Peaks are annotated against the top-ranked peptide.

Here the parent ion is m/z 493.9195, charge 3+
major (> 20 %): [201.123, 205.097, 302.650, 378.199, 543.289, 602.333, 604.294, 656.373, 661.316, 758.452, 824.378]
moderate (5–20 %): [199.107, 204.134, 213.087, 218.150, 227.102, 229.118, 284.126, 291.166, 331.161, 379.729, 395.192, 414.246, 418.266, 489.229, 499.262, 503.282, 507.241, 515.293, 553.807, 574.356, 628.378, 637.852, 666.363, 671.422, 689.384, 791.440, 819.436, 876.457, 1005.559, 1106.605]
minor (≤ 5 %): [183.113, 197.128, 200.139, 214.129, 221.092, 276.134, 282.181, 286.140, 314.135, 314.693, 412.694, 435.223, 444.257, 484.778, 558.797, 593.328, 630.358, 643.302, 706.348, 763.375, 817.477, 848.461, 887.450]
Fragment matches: y2 at 204.134, y3 at 291.166, y4 at 378.199, y5 at 507.241, y6 at 604.294, y6++ at 302.650, y7 at 661.316, y7++ at 331.161, y8 at 824.378, y8++ at 412.694, b2 at 214.129, b4 at 414.246, b5 at 543.289, b6 at 656.373, b7 at 819.436, b8 at 876.457, y5-H2O at 489.229, y7-H2O at 643.302, a5 at 515.293, a6 at 628.378, a7 at 791.440, a8 at 848.461, internal VT-H2O at 183.113, internal PE-CO at 199.107, internal VT at 201.123, internal YG at 221.092, internal PE at 227.102, internal GPE at 284.126, internal PES at 314.135
Top candidate: GRVTEIYGPESSGK
Reliability: high, 99%
Formula: C63H102N18O23
Bonds covered: 10 of 13
Protein: Protein RecA (recA, O52393)
Position in protein: 72-85
Stretches of unproven order: G1-R2, V3-T4, G13-K14
Probably mixed in: FGAPTSTKDGVTVAK (3+), giving b2 at 205.097, y2 at 218.150, b3 at 276.134, y4 at 418.266, y6 at 574.356, y7 at 689.384, y8 at 817.477, y10 at 1005.559, y11 at 1106.605

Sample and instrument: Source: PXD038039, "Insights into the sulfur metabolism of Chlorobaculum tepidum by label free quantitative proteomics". Sample from Chlorobaculum tepidum TLS. Recorded for this sample: material: extracellular sulfur globules; time: 40 hours post incubation. Proteins were cut into peptides with trypsin. Acquired with HCD fragmentation.